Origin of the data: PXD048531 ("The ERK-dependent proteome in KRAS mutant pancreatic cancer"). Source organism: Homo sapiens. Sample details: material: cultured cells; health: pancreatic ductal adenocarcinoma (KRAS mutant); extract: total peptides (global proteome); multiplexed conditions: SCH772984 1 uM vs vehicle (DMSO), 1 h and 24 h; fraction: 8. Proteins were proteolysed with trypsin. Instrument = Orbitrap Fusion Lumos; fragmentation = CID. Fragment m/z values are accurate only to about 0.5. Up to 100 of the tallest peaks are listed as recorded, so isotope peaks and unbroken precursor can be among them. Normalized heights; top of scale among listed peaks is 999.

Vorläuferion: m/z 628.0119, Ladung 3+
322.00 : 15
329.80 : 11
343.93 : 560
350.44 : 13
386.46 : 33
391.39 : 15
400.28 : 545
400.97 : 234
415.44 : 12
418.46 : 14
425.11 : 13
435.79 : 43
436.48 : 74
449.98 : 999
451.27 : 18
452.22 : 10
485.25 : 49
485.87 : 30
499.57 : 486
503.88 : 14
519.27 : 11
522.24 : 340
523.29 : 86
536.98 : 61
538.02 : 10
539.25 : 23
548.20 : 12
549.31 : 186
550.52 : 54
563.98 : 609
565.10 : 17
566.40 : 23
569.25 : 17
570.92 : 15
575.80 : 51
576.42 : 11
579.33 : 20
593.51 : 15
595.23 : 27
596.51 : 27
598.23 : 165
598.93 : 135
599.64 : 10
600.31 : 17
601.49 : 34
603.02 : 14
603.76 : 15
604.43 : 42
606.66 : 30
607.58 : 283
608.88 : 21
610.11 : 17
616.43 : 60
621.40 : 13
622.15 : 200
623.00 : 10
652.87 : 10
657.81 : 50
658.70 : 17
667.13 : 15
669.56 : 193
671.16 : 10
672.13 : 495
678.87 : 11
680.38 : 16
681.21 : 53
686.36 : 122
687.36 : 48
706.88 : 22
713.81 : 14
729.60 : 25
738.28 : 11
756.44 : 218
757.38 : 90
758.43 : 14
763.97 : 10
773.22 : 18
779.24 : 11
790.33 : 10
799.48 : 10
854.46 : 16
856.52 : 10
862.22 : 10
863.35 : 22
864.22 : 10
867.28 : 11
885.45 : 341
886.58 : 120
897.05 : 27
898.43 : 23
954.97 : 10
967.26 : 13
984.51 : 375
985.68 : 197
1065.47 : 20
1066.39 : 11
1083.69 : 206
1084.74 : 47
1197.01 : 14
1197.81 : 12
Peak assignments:
mz,ion
522.24,y4+
669.56,y5+
756.44,y6+
885.45,y7+
984.51,y8+
1083.69,y9+
598.93,y10++
549.31,b2+
686.36,b3+
343.93,b3++
400.28,b4++
898.43,b5+
449.98,b5++
499.57,b6++
563.98,b7++
607.58,b8++
681.21,b9++
729.60,b10++
672.13,b9-H2O++
622.15,parent-H2O+++
523.29,y4+ 13C
687.36,b3+ 13C
757.38,y6+ 13C
886.58,y7+ 13C
985.68,y8+ 13C
1084.74,y9+ 13C
Sequence: [+304.2071]-LMHLVVESFPSYR
Estimated probability: 0.99
Runners-up: -
PTMs: a TMTpro tag on the N-terminus | Elemental formula: C81[13C]7H137N19[15N]2O22S | Error: -0.2 ppm | Matched intensity: 79% | Backbone bonds with an ion: 9 of 12 | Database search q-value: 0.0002 | Protein's organism: Homo sapiens | Measured neutral mass: 1881.014 Da | Residues the ladder does not order: L1-M2, S11-R13